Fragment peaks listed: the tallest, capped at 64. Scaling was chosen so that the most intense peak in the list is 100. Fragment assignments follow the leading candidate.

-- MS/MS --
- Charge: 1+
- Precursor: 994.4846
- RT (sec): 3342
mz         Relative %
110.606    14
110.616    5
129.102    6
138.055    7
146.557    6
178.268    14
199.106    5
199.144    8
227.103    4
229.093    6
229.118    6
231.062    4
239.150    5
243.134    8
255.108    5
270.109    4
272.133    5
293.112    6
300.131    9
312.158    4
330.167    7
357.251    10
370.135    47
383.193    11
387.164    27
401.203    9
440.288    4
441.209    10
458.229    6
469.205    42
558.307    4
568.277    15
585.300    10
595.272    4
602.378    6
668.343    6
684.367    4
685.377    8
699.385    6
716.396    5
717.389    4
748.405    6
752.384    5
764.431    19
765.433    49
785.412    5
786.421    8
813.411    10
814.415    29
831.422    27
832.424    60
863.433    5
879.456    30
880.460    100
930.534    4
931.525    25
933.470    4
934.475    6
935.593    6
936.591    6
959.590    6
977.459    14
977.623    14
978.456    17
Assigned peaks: y6 = 764.431 | y7 = 879.456 | b2 = 231.062 | b3 = 387.164 | b5 = 585.300 | b6 = 684.367 | b7 = 813.411 | y2-H2O = 293.112 | b4-NH3 = 469.205 | b5-NH3 = 568.277 | a7 = 785.412 | precursor-NH3 = 977.459
Peptide matches:
1. DDRVVVEY (confident, 99%)
Modifications: none; Monoisotopic mass: 993.4767 Da; Precursor mass error: +0.6 ppm; Backbone bonds with an ion: 6 of 7; Protein's organism: Homo sapiens; Precursor neutral mass: 993.477 Da; Order not shown by the fragments: none

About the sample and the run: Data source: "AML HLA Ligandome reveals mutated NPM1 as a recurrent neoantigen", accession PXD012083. The sample originates from Homo sapiens. The sample: clinical group: acute myeloid leukemia; extract: HLA-bound peptides (immunoprecipitation). Digestion: none; peptides measured without protease treatment. Fragmentation used: HCD.